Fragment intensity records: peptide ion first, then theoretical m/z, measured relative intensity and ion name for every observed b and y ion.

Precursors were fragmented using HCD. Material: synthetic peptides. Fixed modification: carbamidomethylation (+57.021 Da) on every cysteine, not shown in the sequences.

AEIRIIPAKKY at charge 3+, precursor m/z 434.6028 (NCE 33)
182.081=3% "y1+"
201.087=13% "b2+"
235.640=19% "b4++"
292.182=7% "b5++"
303.684=32% "y5++"
310.176=34% "y2+"
314.171=1% "b3+"
348.724=1% "b6++"
438.271=18% "y3+"
470.272=81% "b4+"
494.819=2% "y8++"
509.308=14% "y4+"
551.361=11% "y9++"
583.356=100% "b5+"
606.361=69% "y5+"
615.882=6% "y10++"
696.440=23% "b6+"
719.445=1% "y6+"
832.529=1% "y7+"
864.530=1% "b8+"
992.625=1% "b9+"

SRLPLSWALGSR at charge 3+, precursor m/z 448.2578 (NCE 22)
175.119=2% "y1+"
216.632=13% "y4++"
227.642=5% "b4++"
244.140=1% "b2+"
252.150=7% "y5++"
262.151=5% "y2+"
284.184=2% "b5++"
319.172=86% "y3+"
327.700=9% "b6++"
345.190=14% "y6++"
357.224=11% "b3+"
388.706=5% "y7++"
420.740=28% "b7++"
432.257=100% "y4+"
454.277=2% "b4+"
456.259=34% "b8++"
503.294=84% "y5+"
512.801=6% "b9++"
541.311=1% "b10++"
550.317=1% "y10++"
567.361=30% "b5+"
654.393=46% "b6+"
689.373=18% "y6+"
776.405=10% "y7+"
840.473=24% "b7+"
911.510=26% "b8+"

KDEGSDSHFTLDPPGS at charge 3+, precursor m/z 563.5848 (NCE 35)
106.050=18% "y1+"
244.129=6% "b2+"
260.124=40% "y3+"
357.177=40% "y4+"
373.172=4% "b3+"
428.675=19% "b8++"
502.209=14% "b9++"
552.733=28% "b10++"
586.765=4% "y11++"
609.275=10% "b11++"
632.252=7% "b6+"
658.791=7% "y13++"
666.789=100% "b12++"
686.336=4% "y7+"
715.315=10% "b13++"
719.284=4% "b7+"
856.343=12% "b8+"
1003.412=4% "b9+"
1332.570=5% "b12+"

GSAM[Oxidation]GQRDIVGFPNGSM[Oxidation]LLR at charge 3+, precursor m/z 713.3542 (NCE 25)
175.119=3% "y1+"
216.098=1% "b3+"
288.203=1% "y2+"
363.133=1% "b4+"
401.287=1% "y3+"
410.174=4% "b8++"
452.239=100% "y8++"
466.716=9% "b9++"
516.251=5% "b10++"
525.774=12% "y9++"
544.761=11% "b11++"
554.284=1% "y10++"
603.819=2% "y11++"
618.296=11% "b12++"
635.354=2% "y5+"
660.361=1% "y12++"
666.822=2% "b13++"
692.376=11% "y6+"
704.314=5% "b7+"
795.925=1% "y14++"
806.419=11% "y7+"
819.341=4% "b8+"
859.954=1% "y15++"
888.465=5% "y16++"
903.472=79% "y8+"
932.425=10% "b9+"
961.982=2% "y17++"
1031.494=9% "b10+"
1050.540=4% "y9+"
1088.515=15% "b11+"
1107.562=15% "y10+"
1206.630=3% "y11+"
1235.584=25% "b12+"